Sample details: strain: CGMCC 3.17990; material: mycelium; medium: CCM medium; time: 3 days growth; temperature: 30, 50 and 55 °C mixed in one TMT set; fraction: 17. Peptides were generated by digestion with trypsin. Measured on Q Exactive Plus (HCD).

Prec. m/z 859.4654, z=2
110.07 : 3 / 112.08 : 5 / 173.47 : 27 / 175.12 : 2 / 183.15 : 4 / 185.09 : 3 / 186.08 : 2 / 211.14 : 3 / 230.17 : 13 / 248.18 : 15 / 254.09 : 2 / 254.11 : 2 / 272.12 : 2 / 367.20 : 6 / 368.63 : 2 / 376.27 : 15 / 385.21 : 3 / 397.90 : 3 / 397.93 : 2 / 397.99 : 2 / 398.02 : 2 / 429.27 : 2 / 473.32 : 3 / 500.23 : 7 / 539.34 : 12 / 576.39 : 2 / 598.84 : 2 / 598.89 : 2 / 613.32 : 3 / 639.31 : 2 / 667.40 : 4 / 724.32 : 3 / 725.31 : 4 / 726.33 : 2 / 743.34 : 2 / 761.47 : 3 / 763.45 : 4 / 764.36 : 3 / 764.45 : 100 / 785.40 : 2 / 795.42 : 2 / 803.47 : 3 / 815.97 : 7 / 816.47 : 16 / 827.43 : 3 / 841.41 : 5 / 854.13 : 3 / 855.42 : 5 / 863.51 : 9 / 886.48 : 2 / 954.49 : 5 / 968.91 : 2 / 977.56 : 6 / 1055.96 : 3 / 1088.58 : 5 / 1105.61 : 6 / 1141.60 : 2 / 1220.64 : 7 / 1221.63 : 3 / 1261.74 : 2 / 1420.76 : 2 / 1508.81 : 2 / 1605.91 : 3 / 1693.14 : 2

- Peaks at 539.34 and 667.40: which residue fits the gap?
  The difference is 128.06, which corresponds to glutamine (Q), residue mass 128.06.

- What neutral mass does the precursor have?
  1716.916 Da, i.e. (m/z − 1.00728) × 2.

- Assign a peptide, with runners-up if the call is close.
  LPSSLDQNVPQYK[+229.1629]
ID confidence: 99%

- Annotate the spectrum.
  376.27  y1
539.34  y2
667.40  y3
764.45  y4
863.51  y5
977.56  y6
1105.61  y7
1220.64  y8
1420.76  y10
211.14  b2
385.21  b4
613.32  b6
855.42  b8
954.49  b9
1088.58  y7-NH3
367.20  b4-H2O
183.15  a2
185.09  internal-PS
254.11  internal-PSS-H2O
272.12  internal-PSS
500.23  internal-PSSLD
230.17  whole tag

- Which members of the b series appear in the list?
  b2, b4, b6, b8 and b9.

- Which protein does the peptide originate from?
  E3 ubiquitin-protein ligase RSP5 (RSP5, G0S9J5, Chaetomium thermophilum), residues 430 to 442.

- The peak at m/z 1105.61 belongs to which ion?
  The identity of the m/z 1105.61 peak is y7: the last 7 residues (QNVPQYK), charge 1+.

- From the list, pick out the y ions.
  y1, y2, y3, y4, y5, y6, y7, y8 and y10.